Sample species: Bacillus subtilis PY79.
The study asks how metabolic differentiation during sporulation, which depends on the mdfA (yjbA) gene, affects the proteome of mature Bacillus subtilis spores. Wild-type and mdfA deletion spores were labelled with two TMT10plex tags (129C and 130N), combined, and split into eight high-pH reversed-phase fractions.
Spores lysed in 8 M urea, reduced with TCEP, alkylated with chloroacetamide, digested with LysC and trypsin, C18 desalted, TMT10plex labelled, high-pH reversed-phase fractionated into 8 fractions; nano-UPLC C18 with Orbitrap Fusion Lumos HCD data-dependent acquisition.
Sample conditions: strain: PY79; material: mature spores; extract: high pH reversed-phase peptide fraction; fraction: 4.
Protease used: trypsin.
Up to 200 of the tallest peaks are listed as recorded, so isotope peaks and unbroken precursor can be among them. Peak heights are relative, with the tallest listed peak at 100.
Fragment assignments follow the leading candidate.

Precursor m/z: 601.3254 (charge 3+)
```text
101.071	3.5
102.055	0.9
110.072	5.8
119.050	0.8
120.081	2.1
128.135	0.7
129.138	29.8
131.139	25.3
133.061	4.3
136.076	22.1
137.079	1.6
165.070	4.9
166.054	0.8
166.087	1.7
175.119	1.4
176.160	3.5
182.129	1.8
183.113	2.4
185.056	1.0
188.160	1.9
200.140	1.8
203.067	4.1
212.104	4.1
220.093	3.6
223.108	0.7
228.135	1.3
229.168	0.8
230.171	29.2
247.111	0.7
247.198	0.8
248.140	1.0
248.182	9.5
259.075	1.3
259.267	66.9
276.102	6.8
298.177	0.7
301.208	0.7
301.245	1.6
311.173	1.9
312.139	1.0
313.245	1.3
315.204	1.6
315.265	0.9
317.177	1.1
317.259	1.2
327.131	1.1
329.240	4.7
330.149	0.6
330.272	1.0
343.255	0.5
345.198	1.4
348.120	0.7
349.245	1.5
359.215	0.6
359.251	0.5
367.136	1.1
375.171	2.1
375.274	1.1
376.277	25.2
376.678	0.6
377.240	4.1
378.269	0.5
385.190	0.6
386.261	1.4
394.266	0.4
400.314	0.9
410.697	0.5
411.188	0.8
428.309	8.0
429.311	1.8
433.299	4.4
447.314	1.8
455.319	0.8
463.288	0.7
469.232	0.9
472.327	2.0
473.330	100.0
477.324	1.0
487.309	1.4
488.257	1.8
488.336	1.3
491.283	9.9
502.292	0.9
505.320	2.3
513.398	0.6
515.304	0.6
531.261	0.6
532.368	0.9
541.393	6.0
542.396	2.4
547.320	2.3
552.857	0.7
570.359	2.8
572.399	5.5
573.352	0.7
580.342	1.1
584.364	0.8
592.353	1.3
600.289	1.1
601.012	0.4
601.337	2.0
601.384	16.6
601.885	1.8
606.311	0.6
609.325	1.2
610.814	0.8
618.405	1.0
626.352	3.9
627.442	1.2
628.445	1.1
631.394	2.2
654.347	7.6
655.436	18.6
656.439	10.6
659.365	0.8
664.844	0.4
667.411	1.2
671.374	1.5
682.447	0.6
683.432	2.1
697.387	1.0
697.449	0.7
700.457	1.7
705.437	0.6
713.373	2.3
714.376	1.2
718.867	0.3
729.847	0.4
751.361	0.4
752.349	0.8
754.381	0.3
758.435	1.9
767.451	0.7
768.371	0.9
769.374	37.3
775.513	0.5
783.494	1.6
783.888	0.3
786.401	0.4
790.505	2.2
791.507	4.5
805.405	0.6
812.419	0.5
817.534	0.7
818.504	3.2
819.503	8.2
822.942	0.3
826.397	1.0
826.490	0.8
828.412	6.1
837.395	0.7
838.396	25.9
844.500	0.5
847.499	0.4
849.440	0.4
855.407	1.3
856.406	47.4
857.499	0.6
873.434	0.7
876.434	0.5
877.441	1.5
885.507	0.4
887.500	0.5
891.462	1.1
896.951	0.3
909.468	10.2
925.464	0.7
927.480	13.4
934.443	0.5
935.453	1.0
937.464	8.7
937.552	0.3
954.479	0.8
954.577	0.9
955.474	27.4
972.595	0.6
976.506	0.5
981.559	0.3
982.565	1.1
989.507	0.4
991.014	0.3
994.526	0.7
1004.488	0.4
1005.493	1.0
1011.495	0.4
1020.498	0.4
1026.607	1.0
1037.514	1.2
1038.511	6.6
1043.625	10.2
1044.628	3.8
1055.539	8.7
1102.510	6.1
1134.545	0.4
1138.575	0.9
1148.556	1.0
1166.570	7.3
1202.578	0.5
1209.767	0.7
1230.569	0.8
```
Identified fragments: 101.071 Q immonium; 120.081 F immonium; 128.135 reporter; 129.138 reporter; 131.139 reporter; 136.076 Y immonium; 137.079 Y immonium isotope; 185.056 internal DS-H2O; 200.140 internal QV-CO; 203.067 internal DS; 228.135 internal QV; 230.171 intact tag; 247.111 internal VM[Oxidation]; 276.102 internal M[Oxidation]Q; 349.245 a1; 359.251 y1-NH3; 375.171 internal VM[Oxidation]Q; 376.277 y1; 377.240 b1; 455.319 y2-H2O; 463.288 a2; 473.330 y2; 491.283 b2; 572.399 y3; 626.352 a3; 654.347 b3; 682.447 y4-H2O; 683.432 y4-NH3; 700.457 y4; 713.373 y10^2+; 751.361 b4-H2O; 752.349 b4-NH3; 769.374 b4; 783.494 y5-CH4SO; 828.412 a5; 838.396 b5-H2O; 847.499 y5; 856.406 b5; 927.480 a6; 937.464 b6-H2O; 955.474 b6; 1038.511 b7-CH4SO; 1102.510 b7; 1166.570 b8-CH4SO; 1202.578 a8; 1230.569 b8
Putative peptide: [TMT6plex]-FNYDSVM[Oxidation]QVPK[TMT6plex]
P(correct): 99%
Other contenders: nothing close
Formula: C76[13C]8H130N16[15N]2O23S; Error: +3.2 ppm; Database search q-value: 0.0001; Order not fixed by the main ion series: none